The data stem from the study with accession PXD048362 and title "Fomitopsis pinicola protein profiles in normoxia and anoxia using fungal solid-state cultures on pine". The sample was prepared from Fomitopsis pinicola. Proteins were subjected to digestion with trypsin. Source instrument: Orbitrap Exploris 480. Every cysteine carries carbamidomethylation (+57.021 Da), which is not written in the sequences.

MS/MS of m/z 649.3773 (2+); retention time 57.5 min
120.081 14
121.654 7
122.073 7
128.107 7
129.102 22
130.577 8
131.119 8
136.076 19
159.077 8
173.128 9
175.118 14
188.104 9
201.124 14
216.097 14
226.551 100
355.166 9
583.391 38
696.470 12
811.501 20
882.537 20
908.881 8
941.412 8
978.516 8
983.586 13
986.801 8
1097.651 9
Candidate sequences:
  VTNTADIPVVLR, probability 99%
Mods: none
Chemical formula: C57H100N16O18
Share of listed intensity explained: 34%
Bonds covered: 7 of 11
Neutral mass: 1296.740 Da
Stretches of unproven order: V1-T2, P8-L11
Ions assigned:
120.081 14 unassigned
121.654 7 unassigned
122.073 7 unassigned
128.107 7 unassigned
129.102 22 unassigned
130.577 8 unassigned
131.119 8 unassigned
136.076 19 unassigned
159.077 8 unassigned
173.128 9 a2
175.118 14 y1
188.104 9 unassigned
201.124 14 b2
216.097 14 unassigned
226.551 100 unassigned
355.166 9 unassigned
583.391 38 y5
696.470 12 y6
811.501 20 y7
882.537 20 y8
908.881 8 unassigned
941.412 8 unassigned
978.516 8 unassigned
983.586 13 y9
986.801 8 unassigned
1097.651 9 unassigned